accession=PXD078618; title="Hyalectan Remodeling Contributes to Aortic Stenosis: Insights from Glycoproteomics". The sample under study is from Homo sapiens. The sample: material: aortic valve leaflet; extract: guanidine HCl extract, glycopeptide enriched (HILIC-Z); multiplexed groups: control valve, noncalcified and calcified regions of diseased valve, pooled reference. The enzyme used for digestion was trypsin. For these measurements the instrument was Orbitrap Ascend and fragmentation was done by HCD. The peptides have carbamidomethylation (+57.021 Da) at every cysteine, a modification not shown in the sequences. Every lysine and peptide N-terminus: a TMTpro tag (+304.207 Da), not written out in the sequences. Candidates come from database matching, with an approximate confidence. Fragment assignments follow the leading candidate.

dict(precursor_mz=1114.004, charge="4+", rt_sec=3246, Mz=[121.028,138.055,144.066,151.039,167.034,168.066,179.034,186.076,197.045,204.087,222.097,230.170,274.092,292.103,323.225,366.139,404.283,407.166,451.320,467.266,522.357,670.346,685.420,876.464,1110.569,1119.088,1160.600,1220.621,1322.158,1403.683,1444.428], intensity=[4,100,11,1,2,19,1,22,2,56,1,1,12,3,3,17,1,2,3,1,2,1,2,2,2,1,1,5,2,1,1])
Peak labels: oxonium HexNAc fragment 138.055, oxonium HexNAc 204.087, oxonium HexNAc-H2O 186.076, oxonium HexNAc-2H2O 168.066, oxonium HexHexNAc 366.139, oxonium HexNAc fragment 144.066, Y1^2+ 1220.621, y(1) 451.320, y(2) 522.357, b(5) 876.464, Y2^2+ 1322.158, y(3) 685.420, Y0^2+ 1119.088, b(1) 404.283
Top hit: VDLEDFENNTAYAK carrying about 2216 Da of N-glycan of unsettled composition - probable, 90%